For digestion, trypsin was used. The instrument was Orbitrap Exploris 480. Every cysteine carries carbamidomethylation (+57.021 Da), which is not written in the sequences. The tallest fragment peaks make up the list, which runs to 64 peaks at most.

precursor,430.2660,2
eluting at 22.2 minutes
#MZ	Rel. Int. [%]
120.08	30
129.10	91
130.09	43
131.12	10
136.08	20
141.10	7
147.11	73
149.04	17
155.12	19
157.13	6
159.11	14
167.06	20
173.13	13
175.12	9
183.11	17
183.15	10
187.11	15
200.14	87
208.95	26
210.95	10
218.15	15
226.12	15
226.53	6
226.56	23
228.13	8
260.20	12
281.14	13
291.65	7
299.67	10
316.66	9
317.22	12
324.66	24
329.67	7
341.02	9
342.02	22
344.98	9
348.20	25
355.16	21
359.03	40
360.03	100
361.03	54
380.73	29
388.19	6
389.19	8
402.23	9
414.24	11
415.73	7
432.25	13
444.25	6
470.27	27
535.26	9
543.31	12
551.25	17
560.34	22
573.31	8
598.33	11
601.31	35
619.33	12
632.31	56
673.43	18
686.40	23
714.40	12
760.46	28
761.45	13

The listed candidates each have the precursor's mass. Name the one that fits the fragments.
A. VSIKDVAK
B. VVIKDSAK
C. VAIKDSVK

A, VSIKDVAK. Compare the matched b and y ions: 10 for A, 4 for B and 3 for C.

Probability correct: 99%
Fragment matches: 147.11 = y1; 218.15 = y2; 317.22 = y3; 432.25 = y4; 560.34 = y5; 673.43 = y6; 760.46 = y7; 380.73 = y7(2+); 187.11 = b2; 543.31 = b5; 129.10 = y1-H2O; 130.09 = y1-NH3; 200.14 = y2-H2O; 414.24 = y4-H2O; 159.11 = a2; 444.25 = SIKD internal